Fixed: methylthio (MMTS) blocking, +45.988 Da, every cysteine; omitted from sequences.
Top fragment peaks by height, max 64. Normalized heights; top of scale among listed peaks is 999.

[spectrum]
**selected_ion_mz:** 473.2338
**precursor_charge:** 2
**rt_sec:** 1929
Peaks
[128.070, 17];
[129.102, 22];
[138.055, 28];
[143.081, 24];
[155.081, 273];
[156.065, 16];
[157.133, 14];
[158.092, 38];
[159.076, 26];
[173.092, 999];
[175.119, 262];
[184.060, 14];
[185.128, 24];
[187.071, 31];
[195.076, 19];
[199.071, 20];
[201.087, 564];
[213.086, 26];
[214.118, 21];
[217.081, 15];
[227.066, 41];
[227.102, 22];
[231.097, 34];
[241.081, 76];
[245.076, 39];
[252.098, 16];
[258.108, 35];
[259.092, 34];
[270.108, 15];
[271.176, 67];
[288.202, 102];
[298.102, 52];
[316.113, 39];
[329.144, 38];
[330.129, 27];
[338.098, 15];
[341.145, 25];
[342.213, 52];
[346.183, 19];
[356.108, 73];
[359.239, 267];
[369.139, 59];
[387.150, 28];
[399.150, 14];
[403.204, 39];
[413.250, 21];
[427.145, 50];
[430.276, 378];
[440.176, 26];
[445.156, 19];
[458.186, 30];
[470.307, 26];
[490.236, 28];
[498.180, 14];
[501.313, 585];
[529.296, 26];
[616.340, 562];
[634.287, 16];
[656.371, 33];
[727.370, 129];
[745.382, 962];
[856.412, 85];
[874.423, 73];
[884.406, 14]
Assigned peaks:
ion	m/z
internal AA	143.081
internal AL-CO	157.133
y1-NH3	158.092
internal DA-CO	159.076
a2	173.092
y1	175.119
internal AL	185.128
internal DA	187.071
b2	201.087
internal AAA	214.118
internal ED-CO	217.081
internal ED-H2O	227.066
internal EE-CO	231.097
internal EE-H2O	241.081
internal ED	245.076
internal DAA	258.108
internal EE	259.092
y2-NH3	271.176
y2	288.202
internal EDA-H2O	298.102
internal EDA	316.113
internal DAAA	329.144
b3	330.129
y3-NH3	342.213
y3	359.239
internal EDAA	387.150
y4-NH3	413.250
b4-H2O	427.145
y4	430.276
b4	445.156
b5-H2O	498.180
y5	501.313
y6	616.340
y7-H2O	727.370
y7	745.382
y8-H2O	856.412
y8	874.423
Candidate: AEEDAAALR (99%)
PTMs: none
Chemical formula: C38H64N12O16
Intensity explained: 86%
Backbone bonds with an ion: 8 of 8
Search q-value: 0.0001
Organism: Marchantia polymorpha
Order not shown by the fragments: none

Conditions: The analysed material came from Marchantia polymorpha. Protein digestion was performed with trypsin. Instrument used: Orbitrap Exploris 480. Fragmentation used: HCD.